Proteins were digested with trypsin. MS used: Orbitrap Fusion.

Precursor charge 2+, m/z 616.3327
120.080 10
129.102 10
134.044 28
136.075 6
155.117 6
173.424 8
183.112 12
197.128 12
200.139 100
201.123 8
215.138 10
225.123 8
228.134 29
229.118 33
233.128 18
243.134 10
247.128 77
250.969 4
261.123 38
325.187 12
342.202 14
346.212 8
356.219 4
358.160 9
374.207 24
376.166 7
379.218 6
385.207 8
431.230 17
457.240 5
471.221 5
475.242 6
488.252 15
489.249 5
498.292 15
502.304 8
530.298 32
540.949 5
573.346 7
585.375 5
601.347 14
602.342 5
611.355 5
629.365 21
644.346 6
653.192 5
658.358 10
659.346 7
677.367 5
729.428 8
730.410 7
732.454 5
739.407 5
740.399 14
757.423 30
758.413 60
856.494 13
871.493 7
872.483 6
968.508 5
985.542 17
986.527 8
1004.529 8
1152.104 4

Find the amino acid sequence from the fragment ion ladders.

For the precursor at m/z 616.3327 in charge state 2+, the neutral mass is 1230.651 Da.

The y series goes from the C-terminus, and its starting value is water plus a proton (19.018):
y1 134.044: +115.026 = D
y2 247.128: +113.084 = L/I
y3 376.166: +129.038 = E
y4 475.242: +99.076 = V
y(n) 1004.529: +529.287 = an open gap
How far from the last y ion to MH+? 227.13 = a gap (could be A + R, or L/I + N, or Q + V, in either order)

b ladder (N-terminus first), start = proton (1.007):
b2 228.134: +227.127 = a gap (could be A + R, or L/I + N, or Q + V, in either order)
b3 325.187: +97.053 = P
b4 488.252: +163.065 = Y
b6 658.358: +170.106 = a gap (could be A + V, or G + L/I, in either order)
b7 757.423: +99.065 = V
b8 856.494: +99.071 = V
b9 985.542: +129.048 = E
Step from the final b ion to the whole peptide (MH+ - H2O): 228.11 = a gap (could be D + L/I, or E + V, or M + P, or N + N, in either order)

The steps fix (227.127 Da)PY(170.106 Da)VVELD, where a mass stands for residues that they leave open. L stands for leucine or isoleucine, which have the same mass.

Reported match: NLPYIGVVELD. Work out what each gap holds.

NL weighs 227.127, for the gap of 227.127.
IG weighs 170.106, for the gap of 170.106.
The whole peptide comes to 1230.650 Da, against 1230.651 measured.

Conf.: confident, 99%
Fragment matches: 134.044 [y1], 136.075 [imm. Y], 200.139 [a2], 215.138 [int EL-CO], 225.123 [int EL-H2O], 228.134 [b2], 229.118 [y2-H2O], 233.128 [int PY-CO], 243.134 [int EL], 247.128 [y2], 261.123 [int PY], 325.187 [b3], 342.202 [int VEL], 358.160 [y3-H2O], 374.207 [int LPY], 376.166 [y3], 385.207 [int GVVE], 431.230 [int PYIG], 471.221 [b4-NH3], 475.242 [y4], 488.252 [b4], 530.298 [int PYIGV], 629.365 [int PYIGVV], 658.358 [b6], 729.428 [a7], 739.407 [b7-H2O], 740.399 [b7-NH3], 757.423 [b7], 856.494 [b8], 968.508 [b9-NH3], 985.542 [b9], 986.527 [y9-H2O], 1004.529 [y9]